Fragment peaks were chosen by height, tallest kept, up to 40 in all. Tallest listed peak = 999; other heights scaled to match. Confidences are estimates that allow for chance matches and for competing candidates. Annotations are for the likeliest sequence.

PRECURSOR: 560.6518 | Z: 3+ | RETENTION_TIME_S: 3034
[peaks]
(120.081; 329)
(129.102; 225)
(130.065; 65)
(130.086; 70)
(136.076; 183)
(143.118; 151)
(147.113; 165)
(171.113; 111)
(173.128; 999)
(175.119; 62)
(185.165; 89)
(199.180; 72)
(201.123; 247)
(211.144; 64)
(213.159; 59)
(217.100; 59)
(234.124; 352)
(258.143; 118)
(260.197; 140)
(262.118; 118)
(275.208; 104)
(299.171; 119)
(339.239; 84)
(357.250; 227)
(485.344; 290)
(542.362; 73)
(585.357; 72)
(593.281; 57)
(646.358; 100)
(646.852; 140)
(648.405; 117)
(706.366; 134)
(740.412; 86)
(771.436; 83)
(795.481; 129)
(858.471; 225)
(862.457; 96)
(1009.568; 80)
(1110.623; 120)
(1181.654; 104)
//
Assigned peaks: immonium F at 120.08; y1-H2O at 129.10; y1-NH3 at 130.09; immonium Y at 136.08; internal LG-CO at 143.12; y1 at 147.11; internal LG at 171.11; a2 at 173.13; b2 at 201.12; internal PI at 211.14; b3 at 258.14; y2 at 275.21; internal GLQ at 299.17; internal PIK at 339.24; y4 at 485.34; y11-H2O++ at 646.36; y11-NH3++ at 646.85; y5 at 648.41; y13++ at 740.41; y6 at 795.48; y8 at 1009.57; y9 at 1110.62; y10 at 1181.65
Potential peptides: {"SLGLQATDVFYPIKK": "confident, 99%"}
Modifications: none
Molecular formula: C79H126N18O22
Calculated mass: 1678.9294 Da
Matched intensity: 68%
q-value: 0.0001
Source protein: Ubiquinone biosynthesis monooxygenase COQ6, mitochondrial (coq6, A0A9P0D5J3)
Position in protein: 441-455
Species: Psylliodes chrysocephalus
Observed mass: 1678.934 Da
Residues the ladder does not order: S1-L2, L4-Q5, D8-V9, P12-I13
Another precursor seems to contribute: NFSWVEPLK [z=2] - y2 at 260.20; b2 at 262.12; y3 at 357.25; y5 at 585.36; y6 at 771.44; y7 at 858.47

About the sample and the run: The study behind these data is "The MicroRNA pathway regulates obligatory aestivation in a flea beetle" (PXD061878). Derived from Psylliodes chrysocephalus. enzyme=trypsin. MS2 spectra: HCD, acquired on Q Exactive.